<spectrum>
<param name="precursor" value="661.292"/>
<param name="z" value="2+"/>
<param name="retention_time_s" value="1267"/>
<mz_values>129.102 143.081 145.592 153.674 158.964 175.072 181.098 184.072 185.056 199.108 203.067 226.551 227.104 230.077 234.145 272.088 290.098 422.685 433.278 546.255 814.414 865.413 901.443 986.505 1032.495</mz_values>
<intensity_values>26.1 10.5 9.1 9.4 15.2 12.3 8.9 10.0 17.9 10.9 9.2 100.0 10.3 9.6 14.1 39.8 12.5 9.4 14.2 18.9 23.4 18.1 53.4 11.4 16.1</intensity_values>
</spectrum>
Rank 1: DSSMSSYMASKK
Match probability: 0.90
Alternative assignments: none
Modifications: none
Molecular formula: C53H88N14O21S2
Calculated monoisotopic mass: 1320.5690 Da
Precursor neutral mass: 1320.569 Da
Order not shown by the fragments: D1-S2, S6-M8, A9-K12
Assigned peaks: 433.278 is y_4+, 814.414 is y_7+, 901.443 is y_8+, 1032.495 is y_9+, 203.067 is b_2+, 290.098 is b_3+, 129.102 is y_1-H2O+, 185.056 is b_2-H2O+, 272.088 is b_3-H2O+, 175.072 is a_2+

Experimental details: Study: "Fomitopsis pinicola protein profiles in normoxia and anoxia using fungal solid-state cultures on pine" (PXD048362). Species: Fomitopsis pinicola. The protein sample was treated with trypsin for digestion. The mass spectrometer was Orbitrap Exploris 480.